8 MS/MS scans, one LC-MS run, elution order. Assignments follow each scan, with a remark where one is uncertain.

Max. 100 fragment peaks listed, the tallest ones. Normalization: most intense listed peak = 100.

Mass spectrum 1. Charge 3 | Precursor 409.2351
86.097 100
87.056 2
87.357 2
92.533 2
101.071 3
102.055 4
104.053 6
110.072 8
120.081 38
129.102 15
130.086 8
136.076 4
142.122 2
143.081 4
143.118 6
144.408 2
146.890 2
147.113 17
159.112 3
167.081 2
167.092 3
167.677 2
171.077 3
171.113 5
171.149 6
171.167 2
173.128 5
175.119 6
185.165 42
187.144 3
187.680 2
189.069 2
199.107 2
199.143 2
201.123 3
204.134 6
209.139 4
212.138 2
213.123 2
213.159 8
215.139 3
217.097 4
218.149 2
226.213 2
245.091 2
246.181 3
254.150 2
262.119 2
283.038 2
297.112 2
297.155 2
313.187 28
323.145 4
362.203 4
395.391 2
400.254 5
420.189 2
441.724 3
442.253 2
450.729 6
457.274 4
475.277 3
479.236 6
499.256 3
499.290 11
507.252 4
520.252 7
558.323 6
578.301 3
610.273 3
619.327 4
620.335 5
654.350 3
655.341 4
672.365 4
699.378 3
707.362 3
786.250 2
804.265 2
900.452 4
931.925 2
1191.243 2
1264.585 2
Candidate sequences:
1) IVLGGSSIHNTK [very high]
Precursor error: +0.7 ppm
Backbone bonds with an ion: 5 of 11
Source protein: Vacuolar protein sorting-associated protein 45 (VPS45, A0A671WI12)
Taxon: Sparus aurata
Residues the ladder does not order: I1-V2, G4-S6, S7-H9, N10-T11
Identified fragments: [(86.10, "imm(L/I)"), (87.06, "imm(N)"), (110.07, "imm(H)"), (129.10, "y1-H2O"), (130.09, "y1-NH3"), (147.11, "y1"), (185.17, "a2"), (213.16, "b2"), (362.20, "y3"), (441.72, "y9-H2O²⁺"), (450.73, "y9²⁺"), (699.38, "y6"), (900.45, "y9")]

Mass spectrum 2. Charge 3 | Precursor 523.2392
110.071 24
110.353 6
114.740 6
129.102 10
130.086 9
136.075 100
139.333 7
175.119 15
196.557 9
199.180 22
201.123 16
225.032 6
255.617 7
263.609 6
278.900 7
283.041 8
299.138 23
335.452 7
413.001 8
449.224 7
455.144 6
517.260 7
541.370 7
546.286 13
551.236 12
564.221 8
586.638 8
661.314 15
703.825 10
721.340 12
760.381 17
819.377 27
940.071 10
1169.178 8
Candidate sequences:
1) YYGGTEHVDELER [high]
Precursor error: +0.5 ppm
Backbone bonds with an ion: 5 of 12
Source protein: Serine hydroxymethyltransferase (SHMT1, A0A671WIA5)
Taxon: Sparus aurata
Residues the ladder does not order: Y1-E6, E10-E12
Identified fragments: [(110.07, "imm(H)"), (136.08, "imm(Y)"), (175.12, "y1"), (299.14, "a2"), (449.22, "y7²⁺"), (546.29, "y4"), (661.31, "y5"), (760.38, "y6")]

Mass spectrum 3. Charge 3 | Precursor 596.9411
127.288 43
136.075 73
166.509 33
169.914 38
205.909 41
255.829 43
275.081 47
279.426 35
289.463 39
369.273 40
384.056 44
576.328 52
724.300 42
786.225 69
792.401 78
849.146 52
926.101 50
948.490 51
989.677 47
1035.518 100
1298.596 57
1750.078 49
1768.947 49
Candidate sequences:
1) GSTEDTYSGVTDC(+57.02)IRK [high]
Precursor error: +1.0 ppm
Backbone bonds with an ion: 4 of 15
Source protein: Mitochondrial glutamate carrier 1 (slc25a22a, A0A671WQK7)
Taxon: Sparus aurata
Residues the ladder does not order: G1-Y7, G9-V10, T11-D12, C13-K16
Identified fragments: [(136.08, "imm(Y)"), (576.33, "y4"), (792.40, "y6"), (948.49, "y8"), (1035.52, "y9")]

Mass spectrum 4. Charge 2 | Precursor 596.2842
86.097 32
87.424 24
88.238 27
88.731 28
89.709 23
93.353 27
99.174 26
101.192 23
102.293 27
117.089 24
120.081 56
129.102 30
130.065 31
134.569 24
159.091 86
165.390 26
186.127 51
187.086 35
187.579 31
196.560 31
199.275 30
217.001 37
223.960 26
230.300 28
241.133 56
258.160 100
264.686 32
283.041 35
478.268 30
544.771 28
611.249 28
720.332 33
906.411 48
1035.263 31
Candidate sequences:
1) WVWDMQQAK [high]
Precursor error: -0.3 ppm
Backbone bonds with an ion: 2 of 8
Source protein: Cytochrome P450 family 8 subfamily B member 1, tandem duplicate 3 (CYP8B1, A0A671Y8T3)
Taxon: Sparus aurata
Residues the ladder does not order: W1-V2, D4-K9
Identified fragments: [(129.10, "y1-H2O"), (159.09, "imm(W)"), (258.16, "a2"), (720.33, "y6"), (906.41, "y7")]

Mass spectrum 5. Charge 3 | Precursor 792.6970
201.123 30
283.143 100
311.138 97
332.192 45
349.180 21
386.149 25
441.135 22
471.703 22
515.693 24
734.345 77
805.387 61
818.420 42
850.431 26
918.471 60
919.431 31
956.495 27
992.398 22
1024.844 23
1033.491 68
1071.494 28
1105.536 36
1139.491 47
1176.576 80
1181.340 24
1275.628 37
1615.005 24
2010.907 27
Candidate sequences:
1) TSMYGRPGAC(+57.02)YVDIAGDMVNAK [low]
Identified fragments: [(201.12, "y2-NH3"), (332.19, "y3"), (386.15, "int(PGAC(+57.02))"), (734.35, "y7"), (805.39, "y8"), (918.47, "y9"), (1033.49, "y10")]

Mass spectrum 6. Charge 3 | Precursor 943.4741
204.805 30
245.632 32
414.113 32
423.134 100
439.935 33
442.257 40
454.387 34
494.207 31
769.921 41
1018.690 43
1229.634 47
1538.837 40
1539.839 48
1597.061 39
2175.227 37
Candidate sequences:
1) FC(+57.02)DVEQNLNGIPVLHSGVQNM(+15.99)TVLK [low]
Identified fragments: [(423.13, "b3"), (769.92, "y14²⁺"), (1229.63, "y11"), (1538.84, "y14"), (1539.84, "y14 iso1")]

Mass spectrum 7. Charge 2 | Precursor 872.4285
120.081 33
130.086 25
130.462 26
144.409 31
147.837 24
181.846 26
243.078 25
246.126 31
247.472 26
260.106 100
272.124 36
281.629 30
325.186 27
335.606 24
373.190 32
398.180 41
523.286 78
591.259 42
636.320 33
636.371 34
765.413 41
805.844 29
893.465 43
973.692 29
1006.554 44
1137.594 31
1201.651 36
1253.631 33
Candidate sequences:
1) STTTTDMIQEIGTAFK [high]
Precursor error: +1.6 ppm
Backbone bonds with an ion: 6 of 15
Source protein: ATP-dependent (S)-NAD(P)H-hydrate dehydratase (NAXD, A0A671WA51)
Taxon: Sparus aurata
Residues the ladder does not order: S1-D6, G12-K16
Identified fragments: [(120.08, "imm(F)"), (130.09, "y1-NH3"), (272.12, "b3-H2O"), (373.19, "int(MIQ)"), (523.29, "y5"), (636.37, "y6"), (765.41, "y7"), (893.47, "y8"), (1006.55, "y9"), (1137.59, "y10")]

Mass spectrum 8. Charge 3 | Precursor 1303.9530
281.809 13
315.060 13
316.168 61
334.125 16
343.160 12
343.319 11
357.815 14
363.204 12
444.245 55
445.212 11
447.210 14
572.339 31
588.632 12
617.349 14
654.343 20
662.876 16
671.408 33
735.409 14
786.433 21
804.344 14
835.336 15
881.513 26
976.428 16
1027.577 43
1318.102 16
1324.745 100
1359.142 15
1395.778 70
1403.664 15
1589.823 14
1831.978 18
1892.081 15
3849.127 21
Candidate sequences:
1) IMAMLEDSTIAVGGENDESDC(+57.02)YIAPTVLQDVKPEAK [high]
Precursor error: +0.1 ppm
Backbone bonds with an ion: 10 of 35
Source protein: Aldehyde dehydrogenase (aldh3a2b, A0A671W9Z7)
Taxon: Sparus aurata
Residues the ladder does not order: I1-A3, L5-V12, G13-I23, P25-V27, L28-Q29, P33-K36
Identified fragments: [(316.17, "b3"), (334.13, "int(MAM)"), (343.16, "int(QDV)"), (444.25, "y4"), (445.21, "int(AMLE)"), (447.21, "b4"), (572.34, "y5"), (654.34, "int(PTVLQD)"), (662.88, "y12²⁺"), (671.41, "y6"), (786.43, "y7"), (1027.58, "y9"), (1318.10, "y24²⁺"), (1324.75, "y12"), (1359.14, "y25-NH3²⁺"), (1395.78, "y13")]

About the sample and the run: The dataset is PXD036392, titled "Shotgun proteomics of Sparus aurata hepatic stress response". The sample derives from Sparus aurata. Label-free shotgun proteomics of gilthead seabream liver to characterise the hepatic stress response. Three separate trials (overcrowding, repeated net handling with air exposure, and hypoxia) each compared a control group with a challenged group in triplicate tanks, with two fish sampled per tank. Experimental condition: material: liver; trial: net handling; time: 45 days. Protein digestion was performed with trypsin. Acquisition was done on Q Exactive.